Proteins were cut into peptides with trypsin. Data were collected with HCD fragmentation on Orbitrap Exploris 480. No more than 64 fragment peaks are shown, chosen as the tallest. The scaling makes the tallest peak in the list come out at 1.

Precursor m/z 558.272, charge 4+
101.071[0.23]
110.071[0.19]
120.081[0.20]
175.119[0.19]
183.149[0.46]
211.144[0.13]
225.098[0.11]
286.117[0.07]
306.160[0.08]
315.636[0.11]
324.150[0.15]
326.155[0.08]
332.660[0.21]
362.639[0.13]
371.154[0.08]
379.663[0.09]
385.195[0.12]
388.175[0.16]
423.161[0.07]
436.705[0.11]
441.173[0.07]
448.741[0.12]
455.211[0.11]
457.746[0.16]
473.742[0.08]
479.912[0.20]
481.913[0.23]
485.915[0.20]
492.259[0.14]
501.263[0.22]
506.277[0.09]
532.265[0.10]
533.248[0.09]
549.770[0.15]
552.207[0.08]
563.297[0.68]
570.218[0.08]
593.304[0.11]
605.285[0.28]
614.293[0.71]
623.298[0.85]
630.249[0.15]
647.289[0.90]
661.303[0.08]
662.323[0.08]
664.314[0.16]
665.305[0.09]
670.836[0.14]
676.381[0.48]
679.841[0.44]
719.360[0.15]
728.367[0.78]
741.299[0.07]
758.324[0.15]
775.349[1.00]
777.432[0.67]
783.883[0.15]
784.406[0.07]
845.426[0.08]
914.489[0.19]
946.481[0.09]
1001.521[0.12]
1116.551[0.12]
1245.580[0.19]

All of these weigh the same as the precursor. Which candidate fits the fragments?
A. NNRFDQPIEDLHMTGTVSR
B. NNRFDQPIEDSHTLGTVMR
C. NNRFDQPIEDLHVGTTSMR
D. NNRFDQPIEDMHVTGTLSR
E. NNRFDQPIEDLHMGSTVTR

Answer: B (NNRFDQPIEDSHTLGTVMR). Matched fragment ions of the b and y series: 16 for A, 23 for B, 17 for C, 16 for D and 16 for E.

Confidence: very high
Marked peaks:
mz,ion
101.071,immonium Q
110.071,immonium H
120.081,immonium F
175.119,y1+
183.149,internal PI-CO
211.144,internal PI
225.098,internal SH
306.160,y2+
315.636,b5-NH3++
324.150,b5++
379.663,b6-NH3++
385.195,b3+
388.175,b6++
436.705,b7++
441.173,internal DSHT
448.741,y8-H2O++
455.211,internal PIED
457.746,y8++
485.915,y13+++
492.259,y9-H2O++
501.263,y9++
506.277,y4+
532.265,b4+
533.248,internal NRFD
549.770,y10-H2O++
563.297,y5+
614.293,y11-H2O++
623.298,y11++
647.289,b5+
670.836,y12-H2O++
676.381,y6+
679.841,y12++
719.360,y13-H2O++
728.367,y13++
758.324,b6-NH3+
775.349,b6+
777.432,y7+
783.883,y14-NH3++
914.489,y8+
1001.521,y9+
1116.551,y10+
1245.580,y11+